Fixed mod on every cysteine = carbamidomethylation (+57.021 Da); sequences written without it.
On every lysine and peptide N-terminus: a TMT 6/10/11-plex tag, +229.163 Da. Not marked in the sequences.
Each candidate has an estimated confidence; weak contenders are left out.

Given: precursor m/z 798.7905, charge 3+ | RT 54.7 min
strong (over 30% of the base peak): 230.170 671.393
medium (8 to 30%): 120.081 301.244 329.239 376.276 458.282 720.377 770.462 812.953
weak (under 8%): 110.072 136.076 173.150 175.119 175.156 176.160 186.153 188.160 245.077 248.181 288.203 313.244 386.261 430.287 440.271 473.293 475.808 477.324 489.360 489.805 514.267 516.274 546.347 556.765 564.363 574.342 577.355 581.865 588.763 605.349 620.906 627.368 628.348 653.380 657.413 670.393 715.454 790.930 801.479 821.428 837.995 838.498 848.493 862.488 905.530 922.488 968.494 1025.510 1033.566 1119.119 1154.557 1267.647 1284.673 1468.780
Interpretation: VEFDTFGELKVPTD[Dehydrated]K
Conf.: 0.90
Precursor mass error: +1.9 ppm
Bond coverage: 14 of 14
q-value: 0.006
From protein: Fumarate hydratase, mitochondrial (Fh, P97807)
Observed mass: 2393.350 Da
Stretches of unproven order: none
Peak labels: 376.276 (y1), 473.293 (y2), 574.342 (y3), 671.393 (y4), 770.462 (y5), 564.363 (y6++), 620.906 (y7++), 837.995 (y11++), 1033.566 (y14++), 329.239 (b1), 458.282 (b2), 605.349 (b3), 720.377 (b4), 821.428 (b5), 968.494 (b6), 1025.510 (b7), 1154.557 (b8), 1267.647 (b9), 812.953 (b10++), 862.488 (b11++), 653.380 (y4-H2O), 440.271 (b2-H2O), 301.244 (a1), 430.287 (a2), 577.355 (a3), 657.413 (int(GELK)), 120.081 (immonium F), 230.170 (whole tag), 838.498 (y11++ iso1)

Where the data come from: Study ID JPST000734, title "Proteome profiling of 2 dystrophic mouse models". The sample was prepared from Mus musculus. Conditions of this sample: strain: C57BL/6 background; material: tibialis anterior muscle; health: mixed: healthy and Duchenne muscular dystrophy models; time: 16 weeks of age; multiplexed genotypes: wild type, mdx, mdx52 (3 mice each); fraction: IEF fraction 36. Enzyme: trypsin. The instrument was Q Exactive, and the fragmentation method was HCD.